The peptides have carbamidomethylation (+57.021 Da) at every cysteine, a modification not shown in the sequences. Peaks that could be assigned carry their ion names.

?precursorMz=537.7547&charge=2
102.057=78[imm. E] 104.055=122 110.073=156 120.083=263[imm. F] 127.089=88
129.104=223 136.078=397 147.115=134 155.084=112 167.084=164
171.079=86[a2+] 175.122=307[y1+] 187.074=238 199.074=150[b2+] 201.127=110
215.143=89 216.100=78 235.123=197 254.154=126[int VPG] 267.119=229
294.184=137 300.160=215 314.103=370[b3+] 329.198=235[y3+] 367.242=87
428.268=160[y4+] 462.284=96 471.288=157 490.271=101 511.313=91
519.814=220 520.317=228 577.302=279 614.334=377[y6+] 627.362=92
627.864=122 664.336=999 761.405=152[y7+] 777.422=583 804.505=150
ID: (+26)-DGDFGEVPGR [85%]
Calculated mass: 1073.4778 Da; Mass error: +15.9 ppm; Matched intensity: 28%; Stretches of unproven order: D1-G2, G5-E6, P8-G9

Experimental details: Conditions of this sample: material: bacterial cells; medium: meat simulation medium; time: exponential growth phase. Proteolysis: trypsin. Fragmentation by HCD; spectra measured on Q Exactive HF-X.